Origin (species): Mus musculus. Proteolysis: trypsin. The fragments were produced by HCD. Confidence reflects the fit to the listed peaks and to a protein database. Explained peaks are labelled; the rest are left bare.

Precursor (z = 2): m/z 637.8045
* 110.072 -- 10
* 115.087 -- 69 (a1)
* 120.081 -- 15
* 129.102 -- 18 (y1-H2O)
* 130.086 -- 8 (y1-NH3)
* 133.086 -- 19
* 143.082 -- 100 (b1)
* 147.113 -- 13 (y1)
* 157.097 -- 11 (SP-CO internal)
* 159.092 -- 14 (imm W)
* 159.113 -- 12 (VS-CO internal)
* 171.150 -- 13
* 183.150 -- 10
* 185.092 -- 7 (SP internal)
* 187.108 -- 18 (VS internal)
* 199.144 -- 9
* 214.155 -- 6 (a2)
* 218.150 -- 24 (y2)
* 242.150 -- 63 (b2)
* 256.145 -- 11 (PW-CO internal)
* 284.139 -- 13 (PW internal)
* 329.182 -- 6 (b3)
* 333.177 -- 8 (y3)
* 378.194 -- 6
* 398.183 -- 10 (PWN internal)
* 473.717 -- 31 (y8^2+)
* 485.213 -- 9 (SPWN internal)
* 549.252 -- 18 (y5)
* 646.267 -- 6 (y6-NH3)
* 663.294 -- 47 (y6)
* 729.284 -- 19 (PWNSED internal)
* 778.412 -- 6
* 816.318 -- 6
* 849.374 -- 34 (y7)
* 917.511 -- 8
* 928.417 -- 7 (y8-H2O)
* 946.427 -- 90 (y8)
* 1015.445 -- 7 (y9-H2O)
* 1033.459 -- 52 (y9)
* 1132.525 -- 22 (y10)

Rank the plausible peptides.
(+43.01)-VVSPWNSEDAK (prob. 0.85) / other (prob. 0.15)

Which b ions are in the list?
b1, b2 and b3.

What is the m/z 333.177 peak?
The identity of the m/z 333.177 peak is y3: the last 3 residues (DAK), charge 1+.